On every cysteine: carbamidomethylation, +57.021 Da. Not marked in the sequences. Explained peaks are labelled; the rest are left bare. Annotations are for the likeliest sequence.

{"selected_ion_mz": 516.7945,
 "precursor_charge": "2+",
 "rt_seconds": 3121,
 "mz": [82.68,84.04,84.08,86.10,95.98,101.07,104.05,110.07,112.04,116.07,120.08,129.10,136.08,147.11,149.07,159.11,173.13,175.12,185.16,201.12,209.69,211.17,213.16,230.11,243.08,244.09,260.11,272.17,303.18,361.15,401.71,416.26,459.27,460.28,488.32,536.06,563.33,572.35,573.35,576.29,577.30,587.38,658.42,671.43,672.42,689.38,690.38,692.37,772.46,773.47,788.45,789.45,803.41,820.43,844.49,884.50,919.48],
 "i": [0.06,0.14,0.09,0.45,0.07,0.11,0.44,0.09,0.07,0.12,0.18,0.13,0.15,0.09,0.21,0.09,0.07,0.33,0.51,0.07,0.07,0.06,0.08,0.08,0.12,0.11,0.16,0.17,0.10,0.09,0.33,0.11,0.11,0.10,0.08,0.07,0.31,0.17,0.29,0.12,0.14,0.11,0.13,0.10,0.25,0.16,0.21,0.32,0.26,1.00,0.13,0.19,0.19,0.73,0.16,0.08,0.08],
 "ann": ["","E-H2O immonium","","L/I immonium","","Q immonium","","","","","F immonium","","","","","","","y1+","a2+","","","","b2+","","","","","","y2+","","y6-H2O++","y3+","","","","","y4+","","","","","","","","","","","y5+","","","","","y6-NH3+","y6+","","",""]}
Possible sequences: {"LVQEFLQR": "99%"}
Chemical formula: C47H77N13O13
Theoretical neutral mass: 1031.5764 Da
Intensity explained: 37%
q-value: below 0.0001
Protein match: Uncharacterized protein (TGME49_286230, S8GGR3)
Organism: Toxoplasma gondii
Order not fixed by the main ion series: L1-V2
Probably mixed in: MQTVINLGR/2 at m/z 516.29, with b2+ 260.11, b3+ 361.15, y4+ 459.27, y5+ 572.35, y7+ 772.46

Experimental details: The origin of the sample is Toxoplasma gondii ME49. Sample conditions: strain: ME49; extract: in-gel tryptic digest. The digesting enzyme was trypsin. MS instrument: Orbitrap Eclipse.